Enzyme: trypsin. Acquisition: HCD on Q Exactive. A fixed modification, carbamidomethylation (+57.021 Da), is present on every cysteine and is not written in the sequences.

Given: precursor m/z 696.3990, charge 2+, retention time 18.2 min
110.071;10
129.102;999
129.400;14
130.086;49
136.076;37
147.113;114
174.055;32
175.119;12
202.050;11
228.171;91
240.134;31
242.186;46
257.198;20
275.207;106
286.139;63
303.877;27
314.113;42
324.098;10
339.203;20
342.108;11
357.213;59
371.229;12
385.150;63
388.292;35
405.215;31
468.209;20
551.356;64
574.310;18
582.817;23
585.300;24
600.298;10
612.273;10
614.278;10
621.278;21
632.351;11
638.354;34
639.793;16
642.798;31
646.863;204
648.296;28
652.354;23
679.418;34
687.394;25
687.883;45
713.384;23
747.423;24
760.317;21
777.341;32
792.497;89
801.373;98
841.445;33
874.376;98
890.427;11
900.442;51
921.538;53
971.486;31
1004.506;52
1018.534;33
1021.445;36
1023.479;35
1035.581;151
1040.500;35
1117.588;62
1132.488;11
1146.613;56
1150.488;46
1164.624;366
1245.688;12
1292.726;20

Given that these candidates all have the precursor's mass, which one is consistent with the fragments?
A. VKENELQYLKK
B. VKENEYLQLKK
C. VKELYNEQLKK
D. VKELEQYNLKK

Answer: A

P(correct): 99%
Peaks accounted for: [(129.102, "y1-H2O"), (1164.624, "y9"), (646.863, "y10++"), (1035.581, "y8"), (147.113, "y1"), (275.207, "y2"), (228.171, "b2"), (792.497, "y6"), (551.356, "y4"), (1117.588, "b9"), (357.213, "b3"), (1146.613, "y9-H2O"), (921.538, "y7"), (1004.506, "b8"), (130.086, "y1-NH3"), (242.186, "int LK"), (687.883, "p-NH3++"), (136.076, "imm Y"), (388.292, "y3"), (638.354, "y10-NH3++"), (679.418, "y5"), (841.445, "b7"), (405.215, "int LQY"), (687.394, "p-H2O++"), (713.384, "b6"), (582.817, "y9++"), (339.203, "b3-H2O"), (1292.726, "y10"), (257.198, "y2-H2O"), (1245.688, "b10"), (600.298, "b5")]